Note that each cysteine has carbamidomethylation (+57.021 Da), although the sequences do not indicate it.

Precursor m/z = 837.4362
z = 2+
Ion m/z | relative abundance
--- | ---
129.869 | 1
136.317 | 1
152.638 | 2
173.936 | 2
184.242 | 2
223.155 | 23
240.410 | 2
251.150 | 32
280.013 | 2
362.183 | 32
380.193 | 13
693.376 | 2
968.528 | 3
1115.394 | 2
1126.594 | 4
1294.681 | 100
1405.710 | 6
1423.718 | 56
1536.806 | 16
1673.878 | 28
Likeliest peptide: HLEPASAFQLELYR
Estimated confidence: 90%
Molecular formula: C77H116N20O22; Share of listed intensity explained: 95%; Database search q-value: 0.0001; Residues the ladder does not order: P4-A5, S6-A7, F8-R14
Explained peaks: y11 (1294.681), y12 (1423.718), b2 (251.150), b3-18 (362.183), p (1673.878), a2 (223.155), y13 (1536.806), b3 (380.193), y12-18 (1405.710), y9 (1126.594), y7 (968.528)

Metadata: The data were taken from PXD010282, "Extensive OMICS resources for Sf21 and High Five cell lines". The study covers Spodoptera frugiperda and Trichoplusia ni. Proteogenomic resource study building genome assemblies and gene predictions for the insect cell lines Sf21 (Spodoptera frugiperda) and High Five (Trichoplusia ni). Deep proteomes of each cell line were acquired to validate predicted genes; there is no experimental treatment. Sample details: strain: High Five; material: cells; extract: tryptic peptides, high pH reversed-phase prefractionated; method: MaxQuant Andromeda peak list, HCD FTMS. The proteins had been digested by trypsin. Processing: isotope clusters collapsed and converted to charge 1; other peaks left as measured.